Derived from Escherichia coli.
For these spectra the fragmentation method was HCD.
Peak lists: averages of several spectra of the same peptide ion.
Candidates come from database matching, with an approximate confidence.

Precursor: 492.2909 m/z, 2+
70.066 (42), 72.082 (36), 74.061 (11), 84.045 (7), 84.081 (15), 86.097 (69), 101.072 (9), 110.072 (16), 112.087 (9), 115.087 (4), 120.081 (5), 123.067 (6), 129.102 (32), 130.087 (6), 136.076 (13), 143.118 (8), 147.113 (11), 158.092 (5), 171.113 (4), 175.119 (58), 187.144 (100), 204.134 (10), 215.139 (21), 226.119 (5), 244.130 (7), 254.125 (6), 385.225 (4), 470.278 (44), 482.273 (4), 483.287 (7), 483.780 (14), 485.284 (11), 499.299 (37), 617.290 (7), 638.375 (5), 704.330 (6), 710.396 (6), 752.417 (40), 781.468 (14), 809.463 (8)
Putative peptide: TINRPQVR (firm, 98%)
Formula: C41H74N16O12; Calculated monoisotopic mass: 982.5672 Da; Matched intensity: 72%; Bond coverage: 4 of 7
Fragment annotation:
m/z 70.066: P immonium
m/z 72.082: V immonium
m/z 74.061: a1
m/z 84.045: Q-NH3 immonium
m/z 86.097: L/I immonium
m/z 101.072: Q immonium
m/z 112.087: R-NH3 immonium
m/z 158.092: y1-NH3
m/z 175.119: y1
m/z 187.144: a2
m/z 215.139: b2
m/z 226.119: internal-PQ
m/z 385.225: y6++
m/z 482.273: y4-NH3
m/z 483.287: parent-H2O++
m/z 483.780: parent-NH3++
m/z 485.284: b4
m/z 499.299: y4
m/z 638.375: y5-NH3
m/z 710.396: b6
m/z 752.417: y6-NH3
m/z 781.468: a7
m/z 809.463: b7